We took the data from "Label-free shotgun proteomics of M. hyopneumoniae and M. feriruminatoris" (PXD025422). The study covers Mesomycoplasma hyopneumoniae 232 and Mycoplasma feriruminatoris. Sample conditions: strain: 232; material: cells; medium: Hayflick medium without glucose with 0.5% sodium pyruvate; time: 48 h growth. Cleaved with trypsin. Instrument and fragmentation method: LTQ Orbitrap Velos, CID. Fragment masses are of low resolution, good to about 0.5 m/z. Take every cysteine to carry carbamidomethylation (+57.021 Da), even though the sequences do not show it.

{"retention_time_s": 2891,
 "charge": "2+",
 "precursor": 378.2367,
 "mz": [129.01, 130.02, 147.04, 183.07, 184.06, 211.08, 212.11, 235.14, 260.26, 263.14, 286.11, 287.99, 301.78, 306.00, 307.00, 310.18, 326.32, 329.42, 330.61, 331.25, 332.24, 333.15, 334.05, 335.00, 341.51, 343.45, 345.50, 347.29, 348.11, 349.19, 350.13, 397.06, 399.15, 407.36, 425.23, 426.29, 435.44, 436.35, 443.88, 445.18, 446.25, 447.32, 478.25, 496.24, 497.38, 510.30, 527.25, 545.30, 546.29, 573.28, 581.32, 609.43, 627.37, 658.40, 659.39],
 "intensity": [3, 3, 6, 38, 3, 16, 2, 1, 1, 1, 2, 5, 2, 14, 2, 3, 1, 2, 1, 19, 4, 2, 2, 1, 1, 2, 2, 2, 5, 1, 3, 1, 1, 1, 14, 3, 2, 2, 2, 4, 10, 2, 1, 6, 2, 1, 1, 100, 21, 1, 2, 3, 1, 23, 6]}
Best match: PIVDALK
Estimated confidence: 0.99
Other possibilities: none
Modifications: none
Chemical formula: C35H62N8O10
Precursor error: -0.1 ppm
Intensity explained: 78%
Bond coverage: 6 of 6
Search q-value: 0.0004
Protein: Chaperone protein DnaK (dnaK, Q49539)
Protein positions: 291-297
Neutral mass: 754.459 Da
Ions assigned: y5 (545.30), a2 (183.07), y6 (658.40), y5 M+1 (546.29), y3 (331.25), b2 (211.08), b4 (425.23), y4 (446.25), y6 M+1 (659.39), y1 (147.04), b5 (496.24), y1-NH3 (130.02), b3 (310.18), y1-H2O (129.01), b4 M+1 (426.29), b6 (609.43), y4 M+1 (447.32), a6 (581.32), b5 M+1 (497.38)